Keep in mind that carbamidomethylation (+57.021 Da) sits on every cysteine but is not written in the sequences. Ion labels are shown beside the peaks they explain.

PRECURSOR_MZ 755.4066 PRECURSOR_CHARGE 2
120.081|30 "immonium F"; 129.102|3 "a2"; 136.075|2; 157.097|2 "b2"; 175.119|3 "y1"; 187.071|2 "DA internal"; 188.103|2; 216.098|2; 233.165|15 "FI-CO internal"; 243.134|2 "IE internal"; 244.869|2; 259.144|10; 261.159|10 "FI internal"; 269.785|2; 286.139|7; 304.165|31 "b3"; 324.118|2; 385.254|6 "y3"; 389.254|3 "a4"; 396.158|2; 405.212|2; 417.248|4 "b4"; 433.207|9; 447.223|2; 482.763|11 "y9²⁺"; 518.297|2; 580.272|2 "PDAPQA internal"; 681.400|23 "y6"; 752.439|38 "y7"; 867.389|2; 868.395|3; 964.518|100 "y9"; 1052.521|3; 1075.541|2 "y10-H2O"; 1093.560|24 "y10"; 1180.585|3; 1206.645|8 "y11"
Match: GVFIEPDAPQAPLR, 0.99
Elemental formula: C69H108N18O20
Calculated mass: 1508.7987 Da
Matched intensity: 84%
Cleavages seen: 8 of 13

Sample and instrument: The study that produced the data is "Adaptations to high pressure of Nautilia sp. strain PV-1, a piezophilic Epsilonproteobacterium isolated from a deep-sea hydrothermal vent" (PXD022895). Sample source (organism): Nautilia sp. PV-1. The study examines how hydrostatic pressure affects protein expression in a piezophilic, thermophilic, chemolithoautotrophic deep-sea vent bacterium. Cells were grown in a high-pressure continuous culture at high pressure (20 MPa) and low pressure, and in low-pressure batch culture, and compared by label-free spectral-counting proteomics with two biological and two technical replicates. Sample details: strain: PV-1; material: cells; genome: NZ_CP026530. Enzyme: trypsin. Acquisition was done on Q Exactive HF.